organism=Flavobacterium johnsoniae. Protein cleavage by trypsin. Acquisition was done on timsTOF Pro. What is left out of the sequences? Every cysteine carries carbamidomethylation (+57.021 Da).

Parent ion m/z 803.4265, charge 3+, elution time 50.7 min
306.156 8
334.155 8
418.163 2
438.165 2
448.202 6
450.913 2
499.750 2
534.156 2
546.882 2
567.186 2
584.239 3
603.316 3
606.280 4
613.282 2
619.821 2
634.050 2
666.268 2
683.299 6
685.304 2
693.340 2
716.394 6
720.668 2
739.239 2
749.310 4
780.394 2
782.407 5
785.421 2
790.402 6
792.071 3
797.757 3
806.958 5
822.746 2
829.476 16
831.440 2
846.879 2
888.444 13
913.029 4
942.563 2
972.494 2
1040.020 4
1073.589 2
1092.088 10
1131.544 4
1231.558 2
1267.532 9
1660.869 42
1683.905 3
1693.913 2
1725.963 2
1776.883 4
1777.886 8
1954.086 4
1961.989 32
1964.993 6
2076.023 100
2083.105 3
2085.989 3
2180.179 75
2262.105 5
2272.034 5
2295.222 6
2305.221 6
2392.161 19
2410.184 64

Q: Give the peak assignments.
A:
* 603.316 = y_5
* 716.394 = y_6 +I
* 829.476 = y_7 +L
* 942.563 = y_8 +L
* 806.958 = y_14²⁺
* 1725.963 = y_15 +I
* 913.029 = y_16²⁺ +V
* 1954.086 = y_17 +E
* 2083.105 = y_18 +E
* 2180.179 = y_19 +P
* 584.239 = b_5
* 683.299 = b_6 +V
* 613.282 = b_11²⁺
* 790.402 = b_14²⁺ +IQL
* 438.165 = b_4-NH3
* 666.268 = b_6-NH3
* 797.757 = parent-NH3³⁺

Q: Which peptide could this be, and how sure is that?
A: NNPEEVIGEKDIQLLIDQVNK
Confidence in the match: near certain
Close rivals: none in contention